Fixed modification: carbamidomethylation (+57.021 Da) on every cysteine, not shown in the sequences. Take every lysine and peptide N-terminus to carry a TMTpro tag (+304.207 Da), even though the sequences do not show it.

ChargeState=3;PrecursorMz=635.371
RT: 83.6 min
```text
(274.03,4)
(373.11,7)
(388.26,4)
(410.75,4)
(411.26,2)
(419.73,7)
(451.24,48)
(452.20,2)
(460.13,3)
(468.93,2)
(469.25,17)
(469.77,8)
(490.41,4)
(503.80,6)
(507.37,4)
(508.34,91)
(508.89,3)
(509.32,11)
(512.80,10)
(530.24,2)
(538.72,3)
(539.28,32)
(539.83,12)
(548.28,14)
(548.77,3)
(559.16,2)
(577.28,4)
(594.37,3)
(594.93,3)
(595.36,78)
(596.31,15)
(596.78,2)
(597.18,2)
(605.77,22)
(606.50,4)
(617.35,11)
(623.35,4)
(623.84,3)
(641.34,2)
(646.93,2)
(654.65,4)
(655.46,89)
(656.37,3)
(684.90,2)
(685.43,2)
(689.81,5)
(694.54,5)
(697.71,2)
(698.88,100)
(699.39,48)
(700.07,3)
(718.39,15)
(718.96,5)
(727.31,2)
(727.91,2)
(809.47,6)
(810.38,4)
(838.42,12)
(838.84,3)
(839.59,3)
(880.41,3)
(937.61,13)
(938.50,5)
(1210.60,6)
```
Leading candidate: IFSSVVSADVSGK - 99%
Mods: only the fixed ones
Calculated monoisotopic mass: 1903.0912 Da
Explained intensity: 75%
From protein: Trypsin-co-occurring domain-containing protein (KY5_6581, A0A291QIP9)
Protein positions: 58-70
Taxon: Streptomyces formicae
Precursor neutral mass: 1903.091 Da
Order taken from the database: I1-V5
Identified fragments:
  698.88 b11++
  508.34 y2
  655.46 b10++
  595.36 y3
  451.24 y1
  539.28 b8-H2O++
  605.77 b9++
  469.25 b6++
  596.31 y3 isotope
  718.39 b12-H2O++
  548.28 b8++
  937.61 b6
  838.42 b5
  512.80 b7++
  809.47 y5
  503.80 b7-H2O++
  1210.60 b9
  938.50 b6 isotope
  694.54 y4
  490.41 y2-H2O
  810.38 y5 isotope
  880.41 y6
  452.20 y1 isotope
  596.78 b9-H2O++

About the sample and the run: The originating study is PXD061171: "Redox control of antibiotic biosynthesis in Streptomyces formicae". Source organism: Streptomyces formicae. Protease: trypsin. MS2 spectra: CID, acquired on Orbitrap Eclipse. MS2 resolution: low (0.5 m/z tolerance).